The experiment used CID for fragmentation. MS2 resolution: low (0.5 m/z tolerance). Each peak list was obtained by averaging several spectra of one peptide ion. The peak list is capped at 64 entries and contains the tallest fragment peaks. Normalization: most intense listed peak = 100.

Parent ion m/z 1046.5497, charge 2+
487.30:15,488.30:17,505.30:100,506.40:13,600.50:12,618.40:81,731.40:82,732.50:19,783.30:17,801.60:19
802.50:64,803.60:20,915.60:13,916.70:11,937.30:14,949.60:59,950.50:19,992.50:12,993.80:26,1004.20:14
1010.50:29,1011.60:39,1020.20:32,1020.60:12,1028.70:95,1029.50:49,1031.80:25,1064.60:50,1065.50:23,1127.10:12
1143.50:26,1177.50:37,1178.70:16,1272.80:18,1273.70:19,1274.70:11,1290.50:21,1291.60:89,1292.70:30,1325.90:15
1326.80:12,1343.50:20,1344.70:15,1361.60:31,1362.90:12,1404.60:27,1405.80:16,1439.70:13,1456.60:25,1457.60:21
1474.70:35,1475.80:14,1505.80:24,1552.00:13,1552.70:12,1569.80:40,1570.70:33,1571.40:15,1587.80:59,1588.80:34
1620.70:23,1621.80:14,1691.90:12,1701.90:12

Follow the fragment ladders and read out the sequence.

The precursor ion at m/z 1046.5497 carries charge 2+, so its neutral mass is 2091.085 Da.

y series, C-terminal residue first, counted from water plus a proton (19.018):
y? 505.30: +486.28 = an unread stretch
y? 618.40: +113.10 = L/I
y? 731.40: +113.00 = L/I
y? 802.50: +71.10 = A
y? 949.60: +147.10 = F
y? 1064.60: +115.00 = D
y? 1177.50: +112.90 = L/I
y? 1291.60: +114.10 = N
y? 1404.60: +113.00 = L/I
y? 1505.80: +101.20 = T
y? 1620.70: +114.90 = D
y? 1691.90: +71.20 = A
Whole peptide (MH+) minus the last y ion: 400.19 = an unread stretch

b fragments, read from the N-terminus, starting with one proton (1.007):
b? 801.60: +800.59 = an unread stretch
b? 915.60: +114.00 = N
b? 1028.70: +113.10 = L/I
b? 1143.50: +114.80 = D
b? 1290.50: +147.00 = F
b? 1361.60: +71.10 = A
b? 1474.70: +113.10 = L/I
b? 1587.80: +113.10 = L/I
b? 1701.90: +114.10 = N
Going from the last b ion to the whole peptide (MH+ minus water): 372.18 = perhaps W + W

These steps get as far as {400.19}ADTLNLDFALLN{372.18}, leaving the gaps open. Read L as L or I.

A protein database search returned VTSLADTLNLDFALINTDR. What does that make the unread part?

400.19: VTSL, 400.232 by calculation
372.18: TDR, 372.176 by calculation
The peptide's calculated mass is 2091.085 Da.

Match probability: 99%
What each peak is: 505.30 is y4 | 618.40 is y5 +I | 731.40 is y6 +L | 802.50 is y7 +A | 949.60 is y8 +F | 1064.60 is y9 +D | 1177.50 is y10 +L | 1291.60 is y11 +N | 1404.60 is y12 +L | 1505.80 is y13 +T | 1620.70 is y14 +D | 1691.90 is y15 +A | 801.60 is b8 | 915.60 is b9 +N | 1028.70 is b10 +L | 1143.50 is b11 +D | 1290.50 is b12 +F | 1361.60 is b13 +A | 1474.70 is b14 +L | 1587.80 is b15 +I | 1701.90 is b16 +N | 783.30 is b8-H2O | 1010.50 is b10-H2O | 1456.60 is b14-H2O | 1569.80 is b15-H2O | 1273.70 is y11-H2O or b12-NH3 | 506.40 is y4 M+1 | 732.50 is y6 M+1 | 803.60 is y7 M+1 | 950.50 is y8 M+1 | 1029.50 is b10 M+1 | 1065.50 is y9 M+1 | 1178.70 is y10 M+1 | 1292.70 is y11 M+1 | 1457.60 is b14-H2O M+1 | 1475.80 is b14 M+1 | 1570.70 is b15-H2O M+1 | 1588.80 is b15 M+1 | 1621.80 is y14 M+1